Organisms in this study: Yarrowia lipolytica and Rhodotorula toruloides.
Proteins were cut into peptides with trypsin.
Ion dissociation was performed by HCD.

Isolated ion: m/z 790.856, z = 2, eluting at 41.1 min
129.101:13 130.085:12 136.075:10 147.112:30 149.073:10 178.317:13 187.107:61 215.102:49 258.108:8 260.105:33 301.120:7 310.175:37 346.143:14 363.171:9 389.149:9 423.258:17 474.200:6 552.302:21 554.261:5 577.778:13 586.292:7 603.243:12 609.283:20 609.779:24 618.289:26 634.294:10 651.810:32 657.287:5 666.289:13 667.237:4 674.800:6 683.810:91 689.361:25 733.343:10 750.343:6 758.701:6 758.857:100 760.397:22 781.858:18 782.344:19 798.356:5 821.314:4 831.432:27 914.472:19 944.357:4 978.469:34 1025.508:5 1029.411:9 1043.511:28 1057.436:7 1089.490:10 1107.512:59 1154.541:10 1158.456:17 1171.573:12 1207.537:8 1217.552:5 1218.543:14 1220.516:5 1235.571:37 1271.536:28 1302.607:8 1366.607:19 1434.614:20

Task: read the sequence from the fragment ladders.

The 2+ precursor at m/z 790.856 corresponds to a neutral mass of 1579.697 Da.

We read the y series from the C-terminus, starting from water plus a proton (19.018):
y1 147.112: +128.094 = K
y2 310.175: +163.063 = Y
y3 423.258: +113.083 = L/I
y4 552.302: +129.044 = E
y5 689.361: +137.059 = H
y6 760.397: +71.036 = A
y7 831.432: +71.035 = A
y8 978.469: +147.037 = M(+15.99)
y9 1107.512: +129.043 = E
y10 1235.571: +128.059 = Q
y11 1366.607: +131.036 = M
The last y ion falls 214.10 short of MH+, which corresponds to a gap, perhaps D + V

Stepping through the b ions from the N-terminus, beginning from a proton (1.007):
b2 215.102: +214.095 = a gap, perhaps D + V
b3 346.143: +131.041 = M
b4 474.200: +128.057 = Q
b5 603.243: +129.043 = E
b7 821.314: +218.071 = a gap, perhaps A + M(+15.99), or M + S
b9 1029.411: +208.097 = a gap, perhaps A + H
b10 1158.456: +129.045 = E
b11 1271.536: +113.080 = L/I
Last b ion to MH+ minus water: 291.16 = a gap, perhaps K + Y

These singly charged ions give only part of the sequence: <gap 214.095>MQEM(ox)AAHELYK. I and L are not distinguished.

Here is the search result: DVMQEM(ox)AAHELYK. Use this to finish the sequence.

DV accounts for the 214.095 gap (calc. 214.095).
Calculated mass 1579.701 Da; observed 1579.697 Da.

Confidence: secure, 99%
Peak assignments:
| m/z | ion |
|---|---|
| 147.112 | y_1 |
| 310.175 | y_2 |
| 423.258 | y_3 |
| 552.302 | y_4 |
| 689.361 | y_5 |
| 760.397 | y_6 |
| 831.432 | y_7 |
| 978.469 | y_8 |
| 1107.512 | y_9 |
| 554.261 | y_9^2 |
| 1235.571 | y_10 |
| 618.289 | y_10^2 |
| 1366.607 | y_11 |
| 683.810 | y_11^2 |
| 733.343 | y_12^2 |
| 215.102 | b_2 |
| 346.143 | b_3 |
| 474.200 | b_4 |
| 603.243 | b_5 |
| 821.314 | b_7 |
| 1029.411 | b_9 |
| 1158.456 | b_10 |
| 1271.536 | b_11 |
| 129.101 | y_1-H2O |
| 130.085 | y_1-NH3 |
| 914.472 | y_8-CH4SO |
| 1043.511 | y_9-CH4SO |
| 1171.573 | y_10-CH4SO |
| 1217.552 | y_10-H2O |
| 1218.543 | y_10-NH3 |
| 586.292 | y_10-CH4SO^2 |
| 609.283 | y_10-H2O^2 |
| 609.779 | y_10-NH3^2 |
| 1302.607 | y_11-CH4SO |
| 651.810 | y_11-CH4SO^2 |
| 674.800 | y_11-H2O^2 |
| 1207.537 | b_11-CH4SO |
| 187.107 | a_2 |
| 758.857 | parent-CH4SO^2 |
| 781.858 | parent-H2O^2 |
| 782.344 | parent-NH3^2 |
| 258.108 | internal QE |
| 260.105 | internal MQ |
| 389.149 | internal MQE |
| 136.075 | imm(Y) |